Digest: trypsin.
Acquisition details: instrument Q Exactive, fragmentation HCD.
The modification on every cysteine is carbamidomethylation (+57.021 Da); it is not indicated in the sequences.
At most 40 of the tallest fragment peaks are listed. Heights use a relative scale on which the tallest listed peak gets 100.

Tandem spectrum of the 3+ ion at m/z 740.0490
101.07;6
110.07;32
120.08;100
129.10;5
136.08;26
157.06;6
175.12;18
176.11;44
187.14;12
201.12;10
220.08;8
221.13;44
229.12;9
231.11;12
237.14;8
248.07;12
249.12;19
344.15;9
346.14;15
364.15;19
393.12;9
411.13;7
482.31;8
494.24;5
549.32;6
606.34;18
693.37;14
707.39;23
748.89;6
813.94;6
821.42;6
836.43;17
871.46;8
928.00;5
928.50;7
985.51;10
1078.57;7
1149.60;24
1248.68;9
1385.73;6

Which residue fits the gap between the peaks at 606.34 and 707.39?
The two peaks differ by 101.05; this matches threonine (T), residue mass 101.05.

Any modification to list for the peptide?
Yes. Mods: a diglycine remnant of ubiquitin on K11.

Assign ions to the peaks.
{"101.07": "immonium Q", "110.07": "immonium H", "120.08": "immonium F", "175.12": "y1", "201.12": "internal-DL-CO", "221.13": "a2", "229.12": "internal-DL", "231.11": "b2-H2O", "237.14": "internal-HV", "249.12": "b2", "344.15": "internal-DLD", "346.14": "b3-H2O", "364.15": "b3", "494.24": "internal-DLQH", "549.32": "y5", "606.34": "y6", "693.37": "y12 2+", "707.39": "y7", "748.89": "y13-NH3 2+", "813.94": "y14 2+", "836.43": "y8", "871.46": "y15 2+", "928.00": "y16 2+", "928.50": "y16 2+ M+1", "985.51": "y17 2+", "1078.57": "y9", "1149.60": "y10", "1248.68": "y11", "1385.73": "y12"}

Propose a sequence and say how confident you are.
- FTDLDLQHVAK[GG]ETGGFVAR | 99%